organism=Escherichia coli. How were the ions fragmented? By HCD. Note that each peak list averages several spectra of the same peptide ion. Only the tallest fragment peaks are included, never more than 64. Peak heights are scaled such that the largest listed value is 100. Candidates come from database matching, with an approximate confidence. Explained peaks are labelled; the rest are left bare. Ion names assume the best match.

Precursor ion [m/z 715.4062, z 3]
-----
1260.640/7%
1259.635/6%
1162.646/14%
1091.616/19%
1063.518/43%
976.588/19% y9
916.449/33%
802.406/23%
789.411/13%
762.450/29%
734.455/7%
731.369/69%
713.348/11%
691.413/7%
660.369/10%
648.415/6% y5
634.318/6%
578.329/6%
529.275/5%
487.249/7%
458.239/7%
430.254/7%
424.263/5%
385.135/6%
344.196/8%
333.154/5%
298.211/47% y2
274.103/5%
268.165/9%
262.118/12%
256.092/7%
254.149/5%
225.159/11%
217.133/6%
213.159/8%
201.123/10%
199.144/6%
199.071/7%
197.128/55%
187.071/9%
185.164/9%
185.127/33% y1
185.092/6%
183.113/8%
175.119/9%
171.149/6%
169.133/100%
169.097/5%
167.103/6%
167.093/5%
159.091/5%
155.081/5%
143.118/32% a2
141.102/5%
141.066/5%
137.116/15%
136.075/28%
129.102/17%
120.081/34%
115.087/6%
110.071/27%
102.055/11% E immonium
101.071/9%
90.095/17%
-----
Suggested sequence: VAVVLGESEVANGTAVVK(+8.01)DLR(+10.01) (uncertain, 60%)